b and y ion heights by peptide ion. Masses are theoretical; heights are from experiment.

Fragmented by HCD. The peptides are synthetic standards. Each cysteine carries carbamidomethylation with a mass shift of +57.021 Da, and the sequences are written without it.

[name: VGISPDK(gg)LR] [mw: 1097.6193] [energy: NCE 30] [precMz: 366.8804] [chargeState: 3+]
371.714 100.0 "y(5)²⁺"
742.421 61.0 "y(5)"
829.453 45.0 "y(6)"
645.368 39.0 "y(4)"
415.230 29.0 "y(6)²⁺"
530.341 27.0 "y(3)"
175.119 24.0 "y(1)"
288.203 23.0 "y(2)"
157.097 20.0 "b(2)"
406.219 9.0 "b(7)²⁺"
357.213 4.0 "b(4)"
811.431 3.0 "b(7)"
270.181 2.0 "b(3)"
323.188 1.0 "y(4)²⁺"
454.266 1.0 "b(5)"

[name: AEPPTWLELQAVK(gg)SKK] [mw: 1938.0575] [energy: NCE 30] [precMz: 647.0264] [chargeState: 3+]
869.996 100.0 "y(14)²⁺"
821.470 35.4 "y(13)²⁺"
201.087 16.9 "b(2)"
774.483 15.4 "y(6)"
604.378 10.8 "y(4)"
703.446 9.2 "y(5)"
896.983 9.2 "b(15)²⁺"
722.420 7.7 "y(11)²⁺"
772.943 7.7 "y(12)²⁺"
147.113 6.2 "y(1)"
902.542 6.2 "y(7)"
362.240 4.6 "y(3)"
508.317 4.6 "y(8)²⁺"
352.227 3.1 "y(5)²⁺"
387.745 3.1 "y(6)²⁺"
629.380 3.1 "y(10)²⁺"
1015.626 3.1 "y(8)"
275.208 1.5 "y(2)"
451.775 1.5 "y(7)²⁺"
1144.668 1.5 "y(9)"
1257.753 1.5 "y(10)"

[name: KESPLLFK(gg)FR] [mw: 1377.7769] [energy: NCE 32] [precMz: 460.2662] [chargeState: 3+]
711.394 100.0 "y(4)"
564.325 57.0 "y(3)"
555.314 51.0 "b(5)"
322.187 32.0 "y(2)"
824.478 30.0 "y(5)"
442.230 19.0 "b(4)"
668.398 19.0 "b(6)"
345.177 14.0 "b(3)"
356.200 11.0 "y(4)²⁺"
175.119 9.0 "y(1)"
258.145 4.0 "b(2)"
412.742 2.0 "y(5)²⁺"
815.466 2.0 "b(7)"
937.562 2.0 "y(6)"

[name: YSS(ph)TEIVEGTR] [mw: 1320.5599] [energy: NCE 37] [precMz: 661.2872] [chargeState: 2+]
674.383 100.0 "y(6)"
561.299 93.0 "y(5)"
462.231 49.0 "y(4)"
333.188 44.0 "y(3)"
803.426 40.0 "y(7)"
904.473 24.0 "y(8)"
175.119 16.0 "y(1)"
251.103 13.0 "b(2)"
276.167 3.0 "y(2)"
1071.472 3.0 "y(9)"
418.101 2.0 "b(3)"

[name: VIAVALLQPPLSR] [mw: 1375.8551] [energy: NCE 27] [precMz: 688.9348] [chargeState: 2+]
569.341 100.0 "y(5)"
697.399 38.0 "y(6)"
810.483 32.0 "y(7)"
994.604 32.0 "y(9)"
284.197 29.0 "b(3)"
567.386 26.0 "b(6)"
923.567 21.0 "y(8)"
454.302 17.0 "b(5)"
213.160 15.0 "b(2)"
1164.710 13.0 "y(11)"
680.471 10.0 "b(7)"
383.265 9.0 "b(4)"
1093.673 7.0 "y(10)"
808.529 5.0 "b(8)"
472.288 2.0 "y(4)"
175.119 1.0 "y(1)"
262.151 1.0 "y(2)"

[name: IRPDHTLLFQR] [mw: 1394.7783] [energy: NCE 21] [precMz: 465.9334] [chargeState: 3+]
360.693 100.0 "b(6)²⁺"
563.330 95.0 "y(4)"
310.169 55.0 "b(5)²⁺"
676.414 55.0 "y(5)"
417.235 52.0 "b(7)²⁺"
450.246 49.0 "y(3)"
619.331 26.0 "b(5)"
777.462 24.0 "y(6)"
473.777 21.0 "b(8)²⁺"
389.235 12.0 "y(6)²⁺"
482.272 11.0 "b(4)"
457.764 7.0 "y(7)²⁺"
175.119 6.0 "y(1)"
547.311 6.0 "b(9)²⁺"
563.804 5.0 "y(9)²⁺"
303.178 4.0 "y(2)"
720.379 4.0 "b(6)"

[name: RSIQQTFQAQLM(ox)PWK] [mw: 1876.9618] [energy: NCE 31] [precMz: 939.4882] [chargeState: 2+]
430.245 100.0 "y(3)"
1448.731 44.4 "b(12)"
1188.612 18.5 "b(10)"
1301.696 18.5 "b(11)"
333.192 11.1 "y(2)"
577.280 11.1 "y(4)"
989.516 11.1 "b(8)"
1060.553 11.1 "b(9)"
147.113 7.4 "y(1)"
485.283 7.4 "b(4)"
530.780 7.4 "b(9)²⁺"
594.810 7.4 "b(10)²⁺"
651.352 7.4 "b(11)²⁺"
690.364 7.4 "y(5)"
861.458 7.4 "b(7)"

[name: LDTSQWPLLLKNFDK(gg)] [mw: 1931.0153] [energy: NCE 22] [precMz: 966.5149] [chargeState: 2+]
1201.694 100.0 "y(9)"
731.336 39.0 "b(6)"
261.156 24.0 "y(1)"
878.473 22.0 "y(6)"
1387.773 21.0 "y(10)"
765.389 20.0 "y(5)"
852.459 18.0 "y(13)²⁺"
909.973 16.0 "y(14)²⁺"
545.257 13.0 "b(5)"
1167.641 12.0 "b(10)"
1671.874 12.0 "b(14)"
376.183 11.0 "y(2)"
1054.557 9.0 "b(9)"
637.294 8.0 "y(4)"
991.557 8.0 "y(7)"
1556.847 7.0 "b(13)"
523.251 6.0 "y(3)"
1104.641 6.0 "y(8)"
801.936 5.0 "y(12)²⁺"
941.473 5.0 "b(8)"
828.389 3.0 "b(7)"
836.441 3.0 "b(14)²⁺"

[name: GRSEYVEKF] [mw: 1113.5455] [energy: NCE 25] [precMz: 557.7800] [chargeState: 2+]
821.379 100.0 "b(7)"
692.336 43.0 "b(6)"
294.181 21.0 "y(2)"
949.474 11.0 "b(8)"
593.268 9.0 "b(5)"
166.086 8.0 "y(1)"
423.224 6.0 "y(3)"
475.241 5.0 "b(8)²⁺"
346.672 2.0 "b(6)²⁺"
430.204 2.0 "b(4)"
901.430 2.0 "y(7)"
522.292 1.0 "y(4)"
685.356 1.0 "y(5)"